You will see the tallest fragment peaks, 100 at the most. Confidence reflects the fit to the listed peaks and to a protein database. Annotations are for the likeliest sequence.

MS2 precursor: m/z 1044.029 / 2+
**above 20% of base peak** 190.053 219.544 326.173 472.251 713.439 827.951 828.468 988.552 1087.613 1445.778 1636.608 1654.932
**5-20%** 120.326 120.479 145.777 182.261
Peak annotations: 472.251 = y4, 1654.932 = y14, 190.053 = b1, 326.173 = internal-DPL, 988.552 = y8, 827.951 = y14 2+, 1087.613 = y9, 713.439 = y6
Candidate sequences:
  [Acetyl]-M[Oxidation]AGDPLDELVQFLKPEAR (confidence 0.90)
Theoretical neutral mass: 2086.0405 Da
Bond coverage: 6 of 17
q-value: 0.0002
Species: Trichoplusia ni
Neutral mass: 2086.043 Da
Residues whose order the peaks leave open: A2-D4, P5-L9, Q11-F12, L13-K14, P15-R18

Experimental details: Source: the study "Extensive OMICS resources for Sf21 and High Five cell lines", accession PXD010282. The study covers Spodoptera frugiperda and Trichoplusia ni. Recorded for this sample: strain: High Five; material: cells; extract: tryptic peptides, high pH reversed-phase prefractionated; method: MaxQuant Andromeda peak list, HCD FTMS. Digestion of the proteins employed trypsin. Processing: isotope clusters collapsed and converted to charge 1; other peaks left as measured.